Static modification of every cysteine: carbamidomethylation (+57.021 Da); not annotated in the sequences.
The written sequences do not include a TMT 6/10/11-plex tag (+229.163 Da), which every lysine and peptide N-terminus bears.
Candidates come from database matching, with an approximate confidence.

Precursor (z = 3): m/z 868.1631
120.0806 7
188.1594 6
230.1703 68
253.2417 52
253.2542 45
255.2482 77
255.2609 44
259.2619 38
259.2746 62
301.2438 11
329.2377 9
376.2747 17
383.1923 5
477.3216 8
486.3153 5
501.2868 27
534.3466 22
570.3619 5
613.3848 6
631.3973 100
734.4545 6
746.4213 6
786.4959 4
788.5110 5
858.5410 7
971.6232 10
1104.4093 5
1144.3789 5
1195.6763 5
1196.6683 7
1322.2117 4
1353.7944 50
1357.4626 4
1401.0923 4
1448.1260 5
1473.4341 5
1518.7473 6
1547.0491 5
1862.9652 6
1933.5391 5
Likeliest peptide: VGDKLPAVDLFENDPGTK 99%
Mods: only the fixed ones
Molecular formula: C109[13C]12H195N24[15N]3O35
Share of listed intensity explained: 47%
Backbone bonds with an ion: 11 of 17
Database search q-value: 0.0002
Source protein: Peroxiredoxin-5 (MGAL_10B088510, A0A8B6GKK6)
Precursor neutral mass: 2601.467 Da
Peaks accounted for: 631.3973: y4, 230.1703: cleaved tag, 1353.7944: b9, 501.2868: b3, 534.3466: y3, 376.2747: y1, 301.2438: a1, 971.6232: b5, 329.2377: b1, 477.3216: y2, 858.5410: b4, 120.0806: immonium F, 613.3848: y4-H2O, 746.4213: y5, 383.1923: int. PAVD, 486.3153: b5++, 570.3619: b7++

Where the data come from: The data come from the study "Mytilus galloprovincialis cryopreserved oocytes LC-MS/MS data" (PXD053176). The sample analysed here came from Mytilus galloprovincialis. Sample details: material: oocytes; multiplexed conditions: seawater control, DMSO 1.5 M, ethylene glycol 1.5 M, each cryoprotectant with flash freezing or monitored slow freezing; fraction: 6. The sample was digested using trypsin. Instrument: LTQ Orbitrap Elite.